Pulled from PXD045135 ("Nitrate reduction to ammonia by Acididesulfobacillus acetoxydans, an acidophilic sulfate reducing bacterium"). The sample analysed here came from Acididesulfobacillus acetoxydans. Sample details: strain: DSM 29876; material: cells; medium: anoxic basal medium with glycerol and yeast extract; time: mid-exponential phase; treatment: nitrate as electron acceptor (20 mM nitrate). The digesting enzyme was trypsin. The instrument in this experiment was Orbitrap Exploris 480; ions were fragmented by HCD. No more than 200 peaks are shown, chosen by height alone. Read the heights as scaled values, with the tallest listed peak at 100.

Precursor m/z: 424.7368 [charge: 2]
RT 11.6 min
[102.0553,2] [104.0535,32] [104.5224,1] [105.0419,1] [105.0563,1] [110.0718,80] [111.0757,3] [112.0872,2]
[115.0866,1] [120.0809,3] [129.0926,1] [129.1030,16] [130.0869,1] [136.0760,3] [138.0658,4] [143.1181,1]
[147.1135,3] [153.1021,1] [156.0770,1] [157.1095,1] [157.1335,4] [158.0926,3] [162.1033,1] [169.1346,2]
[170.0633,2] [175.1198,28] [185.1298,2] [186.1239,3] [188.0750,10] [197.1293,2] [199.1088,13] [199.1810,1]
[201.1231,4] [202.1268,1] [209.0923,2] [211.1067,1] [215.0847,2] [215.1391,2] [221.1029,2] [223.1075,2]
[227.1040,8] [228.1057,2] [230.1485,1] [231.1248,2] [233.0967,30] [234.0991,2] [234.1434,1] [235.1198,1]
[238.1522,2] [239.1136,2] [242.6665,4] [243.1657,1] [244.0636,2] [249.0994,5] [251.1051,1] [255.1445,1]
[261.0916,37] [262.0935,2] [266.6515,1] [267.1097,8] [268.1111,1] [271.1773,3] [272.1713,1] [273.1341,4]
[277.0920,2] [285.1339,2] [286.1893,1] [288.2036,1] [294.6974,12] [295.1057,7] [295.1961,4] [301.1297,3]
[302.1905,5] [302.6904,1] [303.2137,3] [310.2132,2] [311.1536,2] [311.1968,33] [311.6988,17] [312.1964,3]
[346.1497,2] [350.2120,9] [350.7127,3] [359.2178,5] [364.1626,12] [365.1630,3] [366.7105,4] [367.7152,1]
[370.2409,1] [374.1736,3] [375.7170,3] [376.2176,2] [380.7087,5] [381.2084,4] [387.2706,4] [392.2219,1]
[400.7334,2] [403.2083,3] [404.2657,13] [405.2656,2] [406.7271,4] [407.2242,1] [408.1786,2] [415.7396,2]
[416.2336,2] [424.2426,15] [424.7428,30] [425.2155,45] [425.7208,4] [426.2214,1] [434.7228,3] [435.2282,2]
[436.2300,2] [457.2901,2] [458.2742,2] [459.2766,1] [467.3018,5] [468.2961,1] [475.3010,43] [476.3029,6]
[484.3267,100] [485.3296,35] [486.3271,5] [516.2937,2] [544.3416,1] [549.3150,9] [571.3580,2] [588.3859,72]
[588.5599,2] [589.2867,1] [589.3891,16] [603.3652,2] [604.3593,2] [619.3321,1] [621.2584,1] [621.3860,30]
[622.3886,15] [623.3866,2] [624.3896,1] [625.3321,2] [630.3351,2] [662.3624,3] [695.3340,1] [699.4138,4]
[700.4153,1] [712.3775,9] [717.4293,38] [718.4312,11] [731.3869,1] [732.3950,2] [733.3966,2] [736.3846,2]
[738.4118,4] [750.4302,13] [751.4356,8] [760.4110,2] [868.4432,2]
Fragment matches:
immonium E 102.0553
immonium M 104.0535
immonium M isotope 105.0563
immonium R-NH3 112.0872
y1-H2O 157.1095
int. IA-CO 157.1335
y1-NH3 158.0926
y1 175.1198
int. IA 185.1298
a2 233.0967
a2 isotope 234.0991
y4 2+ 238.1522
b2 261.0916
b2 isotope 262.0935
y2-NH3 286.1893
y5 2+ 294.6974
y5 2+ isotope 295.1961
y2 303.2137
y6-H2O 2+ 350.2120
y6-H2O 2+ isotope 350.7127
y6 2+ 359.2178
b3 374.1736
y3 404.2657
y3 isotope 405.2656
y4-H2O 457.2901
y4-NH3 458.2742
y4-NH3 isotope 459.2766
y4 475.3010
y4 isotope 476.3029
y5-NH3 571.3580
y5 588.3859
y5 isotope 589.3891
y6-H2O 699.4138
y6-H2O isotope 700.4153
y6 717.4293
y6 isotope 718.4312
Best candidate: MEIATKR (99%)
PTMs: none
Elemental formula: C35H65N11O11S
Calculated monoisotopic mass: 847.4586 Da
Explained intensity: 36%
Bond coverage: 6 of 6
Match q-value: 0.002
Protein match: CBS domain protein (DEACI_0293, A0A8S0XUR8)
Termini: one end was not made by the enzyme